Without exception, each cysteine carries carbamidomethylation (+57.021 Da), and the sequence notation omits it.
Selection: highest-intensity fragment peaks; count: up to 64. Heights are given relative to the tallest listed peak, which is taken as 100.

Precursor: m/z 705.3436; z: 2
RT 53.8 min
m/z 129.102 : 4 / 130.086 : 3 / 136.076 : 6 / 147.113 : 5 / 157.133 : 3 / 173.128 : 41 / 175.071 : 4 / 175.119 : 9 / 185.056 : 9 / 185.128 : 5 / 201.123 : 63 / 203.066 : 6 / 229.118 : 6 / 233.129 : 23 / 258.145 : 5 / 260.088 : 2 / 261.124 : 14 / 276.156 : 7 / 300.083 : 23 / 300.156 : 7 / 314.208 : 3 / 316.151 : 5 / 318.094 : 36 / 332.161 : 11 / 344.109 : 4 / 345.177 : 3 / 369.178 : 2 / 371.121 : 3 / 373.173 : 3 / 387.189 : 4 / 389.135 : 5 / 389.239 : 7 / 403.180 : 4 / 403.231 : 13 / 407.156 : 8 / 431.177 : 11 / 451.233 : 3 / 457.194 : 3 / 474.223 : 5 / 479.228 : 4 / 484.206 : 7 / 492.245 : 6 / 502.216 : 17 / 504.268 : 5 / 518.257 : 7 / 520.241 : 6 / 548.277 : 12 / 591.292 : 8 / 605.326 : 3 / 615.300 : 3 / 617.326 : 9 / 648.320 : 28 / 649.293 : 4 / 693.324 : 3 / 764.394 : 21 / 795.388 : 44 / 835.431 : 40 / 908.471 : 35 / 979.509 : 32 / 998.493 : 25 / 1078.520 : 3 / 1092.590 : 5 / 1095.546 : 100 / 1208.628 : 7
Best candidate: DSN[+0.9840]LALFGSDIEK, 50%; DSN[+0.9840]LALFGSDLEK, 50%
Mass alone cannot separate the I and L versions.
Measured neutral mass: 1408.673 Da
Fragment matches (first sequence):
y1 147.113
y2 276.156
y3 389.239
y4 504.268
y6 648.320
y7 795.388
y8 908.471
y9 979.509
y10 1092.590
b2 203.066
b3 318.094
b4 431.177
b5 502.216
b6 615.300
y1-H2O 129.102
y1-NH3 130.086
y2-H2O 258.145
y6-NH3 2+ 316.151
b2-H2O 185.056
b3-H2O 300.083
b5-H2O 484.206
a2 175.071
a4 403.180
a5 474.223
internal-GSD 260.088
internal-N[+0.9840]LA 300.156
internal-GSDI 373.173
internal-SN[+0.9840]LA 387.189
internal-FGSD 407.156

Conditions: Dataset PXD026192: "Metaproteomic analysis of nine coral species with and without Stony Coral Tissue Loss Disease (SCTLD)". Recorded for this sample: organism: Dichocoenia stokesii; material: coral nubbin (tissue with skeleton). Proteins were proteolysed with trypsin. Note that the instrument was Orbitrap Fusion Lumos.